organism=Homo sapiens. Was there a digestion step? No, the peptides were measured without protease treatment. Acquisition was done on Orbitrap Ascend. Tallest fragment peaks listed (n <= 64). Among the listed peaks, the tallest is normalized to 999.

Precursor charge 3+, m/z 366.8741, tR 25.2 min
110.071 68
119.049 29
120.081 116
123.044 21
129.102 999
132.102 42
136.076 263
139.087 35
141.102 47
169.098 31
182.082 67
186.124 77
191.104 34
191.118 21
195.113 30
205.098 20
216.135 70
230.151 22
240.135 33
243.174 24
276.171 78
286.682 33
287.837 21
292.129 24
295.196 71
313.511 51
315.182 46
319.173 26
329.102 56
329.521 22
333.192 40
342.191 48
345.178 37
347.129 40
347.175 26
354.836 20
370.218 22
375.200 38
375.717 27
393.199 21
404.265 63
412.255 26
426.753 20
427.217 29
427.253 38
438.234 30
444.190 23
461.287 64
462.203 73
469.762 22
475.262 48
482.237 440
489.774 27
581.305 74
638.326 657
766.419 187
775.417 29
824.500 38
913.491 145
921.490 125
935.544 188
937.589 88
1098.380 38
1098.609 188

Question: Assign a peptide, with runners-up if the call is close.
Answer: GKFKGVGRSY, probability 99%

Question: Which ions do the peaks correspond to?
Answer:
120.08 → immonium F
136.08 → immonium Y
169.10 → b2-NH3+
182.08 → y1+
186.12 → b2+
276.17 → int(KF)
315.18 → b3-H2O+
333.19 → b3+
370.22 → int(GVGR)
375.20 → y7-NH3++
404.27 → int(KFK)
461.29 → b4+
482.24 → y4+
581.31 → y5+
638.33 → y6+
766.42 → y7+
913.49 → y8+
1098.61 → parent+